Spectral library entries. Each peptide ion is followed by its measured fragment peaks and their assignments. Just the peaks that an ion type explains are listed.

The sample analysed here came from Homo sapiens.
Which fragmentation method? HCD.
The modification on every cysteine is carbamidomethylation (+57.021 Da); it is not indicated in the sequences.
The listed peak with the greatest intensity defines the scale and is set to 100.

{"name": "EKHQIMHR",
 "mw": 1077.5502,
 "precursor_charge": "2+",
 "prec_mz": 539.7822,
 "msms": [[84.05,8,"immonium E-H2O"],[84.08,35,"immonium K-NH3"],[86.10,7,"immonium L/I"],[101.07,8,"immonium Q"],[110.07,26,"immonium H"],[112.09,6,"immonium R-NH3"],[175.12,36,"y1"],[240.13,24,"b2-H2O"],[258.15,8,"b2"],[266.12,6,"internal-HQ"],[312.18,10,"y2"],[377.19,11,"b3-H2O"],[395.21,8,"b3"],[402.70,4,"y6-NH3^2"],[411.21,100,"y6^2"],[443.22,17,"y3"],[475.26,12,"y7^2"],[505.26,4,"b4-H2O"],[530.78,94,"p-H2O^2"],[556.30,22,"y4"],[618.33,3,"b5-H2O"],[684.36,44,"y5"],[804.39,18,"y6-NH3"],[821.42,32,"y6"]]}
Confidence: 99%

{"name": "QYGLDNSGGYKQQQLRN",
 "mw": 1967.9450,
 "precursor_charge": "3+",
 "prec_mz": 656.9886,
 "msms": [[101.07,23,"a1"],[136.08,56,"immonium Y"],[143.12,36,"internal-GL-CO"],[171.11,17,"internal-GL"],[202.08,12,"internal-NS"],[264.13,61,"a2"],[274.12,13,"b2-H2O"],[275.10,25,"b2-NH3"],[286.14,16,"internal-GLD"],[292.13,18,"b2"],[332.12,10,"b3-NH3"],[445.21,14,"b4-NH3"],[457.76,29,"y7^2"],[539.30,20,"y8^2"],[559.25,16,"b5-H2O"],[567.80,13,"y9^2"],[596.31,30,"y10^2"],[631.31,11,"y11-NH3^2"],[639.83,45,"y11^2"],[650.98,100,"p-H2O^3"],[688.34,9,"y12-NH3^2"],[696.85,39,"y12^2"],[745.35,7,"y13-H2O^2"],[745.85,37,"y13-NH3^2"],[754.37,77,"y13^2"],[760.33,8,"b7-H2O"],[761.31,11,"b7-NH3"],[810.91,15,"y14^2"],[817.34,7,"b8-H2O"],[830.91,21,"y15-NH3^2"],[839.42,63,"y15^2"],[874.37,22,"b9-H2O"],[914.52,44,"y7"],[920.95,12,"y16^2"],[1037.44,21,"b10-H2O"],[1077.58,11,"y8"],[1191.62,21,"y10"]]}
Confidence: 99%

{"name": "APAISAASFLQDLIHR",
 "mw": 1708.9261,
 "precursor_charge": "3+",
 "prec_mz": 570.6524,
 "msms": [[120.08,93,"immonium F"],[141.10,79,"a2"],[157.13,15,"internal-AI-CO"],[159.08,10,"internal-SA"],[169.10,94,"b2"],[175.12,49,"y1"],[185.13,6,"internal-AI"],[240.14,65,"b3"],[242.15,15,"internal-LQ"],[244.09,7,"internal-QD"],[269.68,6,"y4^2"],[282.18,12,"internal-PAI"],[312.18,54,"y2"],[317.15,7,"internal-SAAS"],[325.22,23,"a4"],[343.20,6,"internal-AISA"],[353.22,11,"b4"],[382.71,10,"y6-NH3^2"],[425.26,42,"y3"],[447.76,12,"y7^2"],[511.29,11,"b6"],[538.35,40,"y4"],[546.97,46,"y15^3"],[547.31,55,"y15^3+i"],[564.82,31,"y9^2"],[600.33,15,"y10^2"],[653.38,92,"y5"],[669.36,10,"b8"],[679.37,65,"y12^2"],[735.91,30,"y13^2"],[762.42,8,"y14-H2O^2"],[764.41,30,"y6-NH3"],[771.43,36,"y14^2"],[781.44,100,"y6"],[816.43,12,"b9"],[894.52,60,"y7"],[1041.59,37,"y8"],[1128.62,38,"y9"],[1199.65,10,"y10"]]}
Confidence: 99%

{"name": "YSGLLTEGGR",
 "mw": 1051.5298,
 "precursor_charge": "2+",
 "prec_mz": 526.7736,
 "msms": [[136.08,70,"immonium Y"],[175.12,5,"y1"],[223.11,44,"a2"],[233.09,5,"b2-H2O"],[251.10,29,"b2"],[258.15,17,"internal-SGL"],[289.16,20,"y3"],[290.11,40,"b3-H2O"],[308.13,22,"b3"],[393.21,30,"y8-NH3^2"],[418.21,21,"y4"],[421.21,8,"b4"],[519.25,100,"y5"],[632.34,84,"y6"],[745.42,8,"y7"],[802.44,68,"y8"],[889.48,23,"y9"]]}
Confidence: 99%